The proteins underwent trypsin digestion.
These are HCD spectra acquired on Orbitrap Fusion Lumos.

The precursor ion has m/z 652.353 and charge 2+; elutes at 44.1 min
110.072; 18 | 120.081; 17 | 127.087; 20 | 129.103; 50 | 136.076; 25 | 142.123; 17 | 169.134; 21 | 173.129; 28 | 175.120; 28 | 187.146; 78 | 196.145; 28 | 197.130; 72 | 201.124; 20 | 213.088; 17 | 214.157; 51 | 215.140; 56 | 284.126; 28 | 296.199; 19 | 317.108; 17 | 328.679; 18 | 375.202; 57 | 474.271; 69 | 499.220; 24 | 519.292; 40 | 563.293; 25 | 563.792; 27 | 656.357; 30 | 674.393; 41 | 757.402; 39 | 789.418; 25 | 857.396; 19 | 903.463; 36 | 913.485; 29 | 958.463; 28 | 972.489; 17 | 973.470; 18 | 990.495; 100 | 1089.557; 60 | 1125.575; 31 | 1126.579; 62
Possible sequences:
- LTVSNDSIVNNK (confidence 0.99)
Elemental formula: C54H94N16O21
Calculated monoisotopic mass: 1302.6779 Da
Cleavages seen: 7 of 11
Neutral mass: 1302.691 Da
Stretches of unproven order: L1-T2, S7-I8, N10-K12
Annotation: y_3 = 375.202 | y_4 = 474.271 | y_6 = 674.393 | y_7 = 789.418 | y_8 = 903.463 | y_9 = 990.495 | y_10 = 1089.557 | b_2 = 215.140 | y_1-H2O = 129.103 | y_9-H2O = 972.489 | y_9-NH3 = 973.470 | b_2-H2O = 197.130 | b_3-H2O = 296.199 | a_2 = 187.146 | internal-TV-CO = 173.129 | internal-TV = 201.124
Likely co-fragmented peptide: QIGPGESC(+57.02)PDGVTHSISGR, charge 3, m/z 651.98; its peaks: y_1 = 175.120 | y_5 = 519.292 | y_6 = 656.357 | y_7 = 757.402 | y_11 = 1125.575